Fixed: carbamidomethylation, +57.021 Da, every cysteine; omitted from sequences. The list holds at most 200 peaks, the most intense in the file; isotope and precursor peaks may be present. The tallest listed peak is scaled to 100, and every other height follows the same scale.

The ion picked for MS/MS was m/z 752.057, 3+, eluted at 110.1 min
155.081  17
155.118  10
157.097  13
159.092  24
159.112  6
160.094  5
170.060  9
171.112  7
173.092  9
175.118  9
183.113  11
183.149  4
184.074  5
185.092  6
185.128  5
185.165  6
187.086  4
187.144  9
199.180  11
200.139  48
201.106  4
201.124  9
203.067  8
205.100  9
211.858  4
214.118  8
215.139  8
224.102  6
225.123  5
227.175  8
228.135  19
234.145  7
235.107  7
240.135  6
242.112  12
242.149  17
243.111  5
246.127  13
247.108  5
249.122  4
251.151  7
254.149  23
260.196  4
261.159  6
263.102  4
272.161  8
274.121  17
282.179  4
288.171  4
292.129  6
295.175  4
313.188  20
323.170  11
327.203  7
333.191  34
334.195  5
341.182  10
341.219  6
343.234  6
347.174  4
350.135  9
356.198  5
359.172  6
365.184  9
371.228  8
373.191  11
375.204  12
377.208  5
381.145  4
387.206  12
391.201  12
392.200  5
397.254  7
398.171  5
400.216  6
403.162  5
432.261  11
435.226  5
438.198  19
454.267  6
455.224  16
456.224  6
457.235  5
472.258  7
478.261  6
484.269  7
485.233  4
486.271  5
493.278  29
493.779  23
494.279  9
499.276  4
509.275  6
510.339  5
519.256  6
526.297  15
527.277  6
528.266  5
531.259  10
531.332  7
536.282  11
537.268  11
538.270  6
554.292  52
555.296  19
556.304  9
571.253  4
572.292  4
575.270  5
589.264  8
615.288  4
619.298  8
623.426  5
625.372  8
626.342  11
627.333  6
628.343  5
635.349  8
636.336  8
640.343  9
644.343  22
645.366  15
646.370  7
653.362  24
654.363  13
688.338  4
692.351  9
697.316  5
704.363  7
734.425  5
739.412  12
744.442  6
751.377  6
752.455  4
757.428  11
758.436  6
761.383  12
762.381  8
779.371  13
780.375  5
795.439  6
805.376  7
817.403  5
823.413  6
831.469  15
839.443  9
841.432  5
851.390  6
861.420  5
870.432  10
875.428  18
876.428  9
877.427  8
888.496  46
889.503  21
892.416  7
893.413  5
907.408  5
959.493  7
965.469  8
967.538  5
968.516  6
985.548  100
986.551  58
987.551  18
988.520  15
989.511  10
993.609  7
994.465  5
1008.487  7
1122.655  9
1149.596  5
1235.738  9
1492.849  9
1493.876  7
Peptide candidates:
1) ATVVCLISDFYPGSVNVVWK, almost certain, 99%
Formula: C105H160N24O29S
Calculated monoisotopic mass: 2253.1504 Da
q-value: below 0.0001
Protein: Ig-like domain-containing protein (JEQ12_007521, A0A836CU14)
Location: 373-392
Protein's organism: Ovis aries
Peak annotations: 333.191 = y2+; 432.261 = y3+; 531.332 = y4+; 645.366 = y5+; 744.442 = y6+; 831.469 = y7+; 888.496 = y8+; 985.548 = y9+; 493.278 = y9++; 173.092 = b2+; 272.161 = b3+; 371.228 = b4+; 531.259 = b5+; 644.343 = b6+; 757.428 = b7+; 959.493 = b9+; 967.538 = y9-H2O+; 968.516 = y9-NH3+; 484.269 = y9-H2O++; 155.081 = b2-H2O+; 254.149 = b3-H2O+; 626.342 = b6-H2O+; 739.412 = b7-H2O+; 343.234 = a4+; 224.102 = PGS-H2O internal; 242.112 = PGS internal; 313.188 = VNV internal; 341.182 = PGSV internal; 350.135 = SDF internal; 359.172 = VVC internal; 373.191 = VCL internal; 387.206 = CLI internal; 400.216 = SVNV internal; 455.224 = PGSVN internal; 472.258 = VVCL internal; 554.292 = PGSVNV internal; 159.092 = Imm-W; 160.094 = Imm-W isotope; 334.195 = y2+ isotope; 456.224 = PGSVN internal isotope; 493.779 = y9++ isotope; 494.279 = y9++ 2nd isotope; 555.296 = PGSVNV internal isotope; 556.304 = PGSVNV internal 2nd isotope; 646.370 = y5+ isotope; 758.436 = b7+ isotope; 889.503 = y8+ isotope; 986.551 = y9+ isotope; 987.551 = y9+ 2nd isotope
Probably mixed in: NIIQYQGSILELQELLHLK/3 at m/z 751.43, with 228.135 = b2+; 260.196 = y2+; 341.219 = b3+; 397.254 = y3+; 510.339 = y4+; 623.426 = y5+; 993.609 = y8+; 1122.655 = y9+; 1235.738 = y10+

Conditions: Biological source: Ovis aries. Digestion was done with trypsin. The spectra were recorded on Q Exactive Plus.